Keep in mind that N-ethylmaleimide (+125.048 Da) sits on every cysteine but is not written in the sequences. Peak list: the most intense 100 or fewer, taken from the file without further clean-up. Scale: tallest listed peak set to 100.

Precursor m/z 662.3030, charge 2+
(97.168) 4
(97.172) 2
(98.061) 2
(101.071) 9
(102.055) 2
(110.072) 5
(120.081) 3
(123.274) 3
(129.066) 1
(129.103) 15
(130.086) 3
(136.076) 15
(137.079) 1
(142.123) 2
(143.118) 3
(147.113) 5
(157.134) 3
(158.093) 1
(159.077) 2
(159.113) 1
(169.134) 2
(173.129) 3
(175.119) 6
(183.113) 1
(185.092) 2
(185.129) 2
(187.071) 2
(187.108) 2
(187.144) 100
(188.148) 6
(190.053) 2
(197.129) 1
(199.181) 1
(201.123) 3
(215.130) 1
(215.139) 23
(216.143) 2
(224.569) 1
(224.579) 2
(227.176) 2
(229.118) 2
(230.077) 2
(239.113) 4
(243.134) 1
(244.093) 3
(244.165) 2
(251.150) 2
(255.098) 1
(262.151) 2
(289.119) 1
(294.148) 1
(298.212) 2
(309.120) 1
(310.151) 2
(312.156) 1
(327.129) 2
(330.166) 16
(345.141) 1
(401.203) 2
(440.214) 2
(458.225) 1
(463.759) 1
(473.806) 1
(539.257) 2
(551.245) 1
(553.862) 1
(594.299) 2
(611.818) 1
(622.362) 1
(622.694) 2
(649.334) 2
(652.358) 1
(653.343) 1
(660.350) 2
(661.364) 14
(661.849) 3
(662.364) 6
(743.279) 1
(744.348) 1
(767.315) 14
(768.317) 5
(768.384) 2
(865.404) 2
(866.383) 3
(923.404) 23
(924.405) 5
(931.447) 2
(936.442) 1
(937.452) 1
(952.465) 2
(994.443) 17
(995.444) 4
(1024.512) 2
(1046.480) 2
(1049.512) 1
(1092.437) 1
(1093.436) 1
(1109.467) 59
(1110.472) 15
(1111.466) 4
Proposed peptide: TIDAGVCNYSR
Estimated confidence: confident
Other candidates: none close
Modified residues: only the fixed ones | Chemical formula: C55H86N16O20S | Error: -0.8 ppm | Matched intensity: 70% | Cleavages seen: 8 of 10 | Precursor neutral mass: 1322.591 Da
Labelled peaks:
* 101.071 = internal-AG-28
* 129.066 = internal-AG
* 136.076 = imm(Y)
* 137.079 = imm(Y) isotope
* 158.093 = y1-17
* 159.077 = internal-DA-28
* 175.119 = y1
* 187.071 = internal-DA
* 187.144 = a2
* 188.148 = a2 isotope
* 197.129 = b2-18
* 201.123 = internal-ID-28
* 215.139 = b2
* 216.143 = b2 isotope
* 229.118 = internal-ID
* 244.093 = internal-DAG
* 262.151 = y2
* 312.156 = b3-18
* 330.166 = b3
* 401.203 = b4
* 440.214 = b5-18
* 458.225 = b5
* 539.257 = y4
* 767.315 = y5
* 768.317 = y5 isotope
* 866.383 = y6
* 923.404 = y7
* 924.405 = y7 isotope
* 994.443 = y8
* 995.444 = y8 isotope
* 1092.437 = y9-17
* 1093.436 = y9-17 isotope
* 1109.467 = y9
* 1110.472 = y9 isotope
* 1111.466 = y9 2nd isotope

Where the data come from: Sample source (organism): Drosophila melanogaster. Digestion was done with trypsin. Fragmentation by HCD; spectra measured on Q Exactive Plus.